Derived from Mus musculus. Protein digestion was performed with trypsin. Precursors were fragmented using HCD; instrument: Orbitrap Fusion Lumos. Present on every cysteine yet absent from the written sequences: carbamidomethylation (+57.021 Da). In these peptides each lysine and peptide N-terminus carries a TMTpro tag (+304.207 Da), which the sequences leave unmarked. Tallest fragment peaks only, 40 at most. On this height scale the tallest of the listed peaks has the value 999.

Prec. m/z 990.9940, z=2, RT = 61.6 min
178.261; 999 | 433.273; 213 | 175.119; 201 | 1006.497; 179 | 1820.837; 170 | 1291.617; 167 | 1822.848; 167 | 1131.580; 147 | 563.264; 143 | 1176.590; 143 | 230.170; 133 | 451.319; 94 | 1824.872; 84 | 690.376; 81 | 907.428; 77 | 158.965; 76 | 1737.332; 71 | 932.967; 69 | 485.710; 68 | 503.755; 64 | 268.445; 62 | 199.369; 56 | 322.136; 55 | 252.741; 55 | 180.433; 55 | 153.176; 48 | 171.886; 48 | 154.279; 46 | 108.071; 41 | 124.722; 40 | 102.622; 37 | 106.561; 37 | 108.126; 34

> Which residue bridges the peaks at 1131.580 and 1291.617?
Spacing 160.037 -> cysteine (C) with carbamidomethylation, residue mass 160.031.

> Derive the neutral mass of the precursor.
The m/z less the proton mass (1.00728), all multiplied by 2, is 1979.973 Da.

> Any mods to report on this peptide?
No, there is none to report.

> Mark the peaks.
- y1, 175.119
- y4, 563.264
- y10, 1131.580
- y11, 1291.617
- b1, 433.273
- b3, 690.376
- b5, 907.428
- b6, 1006.497
- b8, 1176.590

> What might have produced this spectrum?
- QQECGVAVLEQMER (99%)

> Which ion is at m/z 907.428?
The annotation at m/z 907.428 is b5, which stands for the first 5 residues (QQECG), charge 1+.

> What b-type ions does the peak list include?
b1, b3, b5, b6 and b8.

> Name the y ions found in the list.
y1, y4, y10 and y11.

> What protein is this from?
Evolutionarily conserved signaling intermediate in Toll pathway, mitochondrial (Ecsit, Q9QZH6), residues 157 to 170.